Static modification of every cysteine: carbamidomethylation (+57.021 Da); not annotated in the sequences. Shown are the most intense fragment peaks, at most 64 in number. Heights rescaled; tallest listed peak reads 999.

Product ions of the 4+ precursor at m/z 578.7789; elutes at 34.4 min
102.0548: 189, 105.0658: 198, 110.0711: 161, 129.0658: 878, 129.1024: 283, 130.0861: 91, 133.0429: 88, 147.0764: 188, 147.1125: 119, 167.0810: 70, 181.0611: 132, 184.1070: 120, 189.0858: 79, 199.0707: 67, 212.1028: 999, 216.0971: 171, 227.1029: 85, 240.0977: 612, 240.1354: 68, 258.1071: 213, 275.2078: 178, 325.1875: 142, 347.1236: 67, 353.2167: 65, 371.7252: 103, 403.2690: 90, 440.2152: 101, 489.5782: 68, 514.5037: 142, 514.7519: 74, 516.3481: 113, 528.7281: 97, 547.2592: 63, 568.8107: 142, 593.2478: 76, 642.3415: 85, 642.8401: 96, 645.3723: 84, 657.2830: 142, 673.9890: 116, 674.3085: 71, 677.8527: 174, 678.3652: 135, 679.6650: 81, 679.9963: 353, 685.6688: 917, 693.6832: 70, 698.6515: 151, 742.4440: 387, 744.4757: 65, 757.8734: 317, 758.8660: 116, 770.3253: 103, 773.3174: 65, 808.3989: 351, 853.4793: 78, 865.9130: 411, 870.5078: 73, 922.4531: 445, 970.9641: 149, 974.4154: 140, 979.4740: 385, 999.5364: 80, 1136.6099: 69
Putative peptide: (+42.01)-SQPNLDTCAFHEQPELQKK (confident, 99%)
Elemental formula: C99H154N28O34S | Calculated mass: 2311.0903 Da | Precursor error: -1.6 ppm | Matched intensity: 68% | Cleavages seen: 16 of 18 | Neutral mass: 2311.086 Da | Stretches of unproven order: S1-Q2, P14-E15
Labelled peaks:
m/z 102.0548: a1
m/z 110.0711: immonium H
m/z 129.1024: y1-18
m/z 130.0861: y1-17
m/z 133.0429: immonium C(cam)
m/z 147.1125: y1
m/z 184.1070: internal PN-28
m/z 212.1028: internal PN
m/z 227.1029: internal PE
m/z 240.0977: b2-18
m/z 258.1071: b2
m/z 275.2078: y2
m/z 325.1875: internal PNL
m/z 371.7252: y6^2+
m/z 403.2690: y3
m/z 440.2152: internal PNLD
m/z 514.5037: y17^4+
m/z 514.7519: y17^4+ M+1
m/z 516.3481: y4
m/z 568.8107: y9^2+
m/z 642.3415: y10^2+
m/z 642.8401: y10^2+ M+1
m/z 657.2830: b11^2+
m/z 677.8527: y11^2+
m/z 685.6688: y17^3+
m/z 742.4440: y6
m/z 757.8734: y12^2+
m/z 808.3989: y13^2+
m/z 853.4793: y7-17
m/z 865.9130: y14^2+
m/z 870.5078: y7
m/z 922.4531: y15^2+
m/z 970.9641: y16-17^2+
m/z 979.4740: y16^2+
m/z 999.5364: y8
m/z 1136.6099: y9

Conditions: Species sampled: Homo sapiens. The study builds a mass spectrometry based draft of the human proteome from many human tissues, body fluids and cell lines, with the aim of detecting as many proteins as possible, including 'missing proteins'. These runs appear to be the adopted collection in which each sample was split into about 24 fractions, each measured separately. The enzyme used for digestion was trypsin. Ion dissociation was performed by HCD.